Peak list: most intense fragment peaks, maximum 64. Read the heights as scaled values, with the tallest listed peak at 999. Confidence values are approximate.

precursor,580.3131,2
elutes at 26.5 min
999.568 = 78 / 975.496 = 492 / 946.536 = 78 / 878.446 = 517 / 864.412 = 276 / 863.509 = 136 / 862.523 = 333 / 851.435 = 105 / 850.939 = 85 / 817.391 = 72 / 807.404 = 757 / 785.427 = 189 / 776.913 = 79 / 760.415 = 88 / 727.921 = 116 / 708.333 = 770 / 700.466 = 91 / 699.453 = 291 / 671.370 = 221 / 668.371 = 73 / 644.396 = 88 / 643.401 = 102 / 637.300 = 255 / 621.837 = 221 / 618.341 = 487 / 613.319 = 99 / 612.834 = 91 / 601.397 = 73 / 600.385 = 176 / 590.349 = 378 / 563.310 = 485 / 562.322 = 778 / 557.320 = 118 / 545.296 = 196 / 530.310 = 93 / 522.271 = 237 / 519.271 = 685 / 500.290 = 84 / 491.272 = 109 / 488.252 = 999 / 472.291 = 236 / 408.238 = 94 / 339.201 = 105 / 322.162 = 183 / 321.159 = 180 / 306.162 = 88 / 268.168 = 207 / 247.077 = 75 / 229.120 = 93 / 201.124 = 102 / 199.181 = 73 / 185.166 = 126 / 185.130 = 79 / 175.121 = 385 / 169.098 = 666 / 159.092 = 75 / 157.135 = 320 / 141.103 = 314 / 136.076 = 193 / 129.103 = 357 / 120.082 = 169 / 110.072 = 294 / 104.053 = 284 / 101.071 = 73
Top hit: ALPAVADEAFR
Probability: 99%
Competing matches: none in contention
Mods: none | Molecular formula: C52H82N14O16 | Precursor mass error: +7.2 ppm | Intensity explained: 34% | Bond coverage: 7 of 10 | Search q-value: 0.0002 | Protein: (Fe-S)-binding protein (C3Y92_09480, A0A4P6HN49) | Position in protein: 449-459 | Measured neutral mass: 1158.612 Da | Order not shown by the fragments: A1-L2, E8-F10
Labelled peaks:
y9++: 488.252
y6: 708.333
y7: 807.404
y8: 878.446
y9: 975.496
y1: 175.121
a2: 157.135
y5: 637.300
y4: 522.271
internal-PAV: 268.168
immonium F: 120.082
b2: 185.130

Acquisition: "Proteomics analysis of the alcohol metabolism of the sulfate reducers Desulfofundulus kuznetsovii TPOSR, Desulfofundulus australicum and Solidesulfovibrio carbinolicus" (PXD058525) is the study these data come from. Sample conditions: material: cells; genotype: wild type; treatment: electron donor: ethanol; dose: 20 mM; medium: sulfate basal medium with cobalt and vitamin B12; time: mid-exponential phase. Proteolysis: trypsin. Instrument: Orbitrap Exploris 480 (fragmentation by HCD).